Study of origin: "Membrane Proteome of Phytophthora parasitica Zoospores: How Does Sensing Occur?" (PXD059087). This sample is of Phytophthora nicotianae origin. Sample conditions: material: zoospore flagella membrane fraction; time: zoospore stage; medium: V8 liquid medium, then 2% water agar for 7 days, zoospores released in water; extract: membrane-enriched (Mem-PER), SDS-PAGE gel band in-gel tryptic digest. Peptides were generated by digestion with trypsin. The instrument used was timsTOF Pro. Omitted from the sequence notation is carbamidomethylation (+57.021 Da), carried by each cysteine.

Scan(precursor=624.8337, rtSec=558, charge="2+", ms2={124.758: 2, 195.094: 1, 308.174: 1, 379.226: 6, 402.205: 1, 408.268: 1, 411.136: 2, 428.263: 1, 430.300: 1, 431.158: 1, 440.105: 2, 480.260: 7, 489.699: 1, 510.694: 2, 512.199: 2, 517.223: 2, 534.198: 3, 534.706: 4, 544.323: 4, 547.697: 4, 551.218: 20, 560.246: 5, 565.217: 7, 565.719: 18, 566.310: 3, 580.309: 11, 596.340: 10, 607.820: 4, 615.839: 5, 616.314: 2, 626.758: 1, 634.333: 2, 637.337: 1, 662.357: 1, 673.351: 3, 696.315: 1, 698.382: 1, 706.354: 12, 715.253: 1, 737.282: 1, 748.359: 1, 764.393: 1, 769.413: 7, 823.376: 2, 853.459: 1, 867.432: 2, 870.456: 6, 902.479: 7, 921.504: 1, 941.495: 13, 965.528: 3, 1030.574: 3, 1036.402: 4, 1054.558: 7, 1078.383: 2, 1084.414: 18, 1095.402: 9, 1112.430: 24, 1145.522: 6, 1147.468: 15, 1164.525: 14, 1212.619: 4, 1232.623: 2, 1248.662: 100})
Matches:
1. GHLATPEPVKEA (0.99)
Mods: none | Elemental formula: C55H89N15O18 | Calculated monoisotopic mass: 1247.6510 Da | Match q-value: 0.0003 | Source protein: NADH dehydrogenase [ubiquinone] 1 alpha subcomplex subunit 3 (L914_00937, W2HLZ9) | Position in protein: 62-73 | Observed mass: 1247.653 Da
Annotation:
y7+: 769.413
y8+: 870.456
y9+: 941.495
y10+: 1054.558
b3+: 308.174
b5+: 480.260
b7+: 706.354
b8++: 402.205
b9+: 902.479
b10+: 1030.574
b11++: 580.309
p-H2O++: 615.839
p-NH3++: 616.314
p+: 1248.662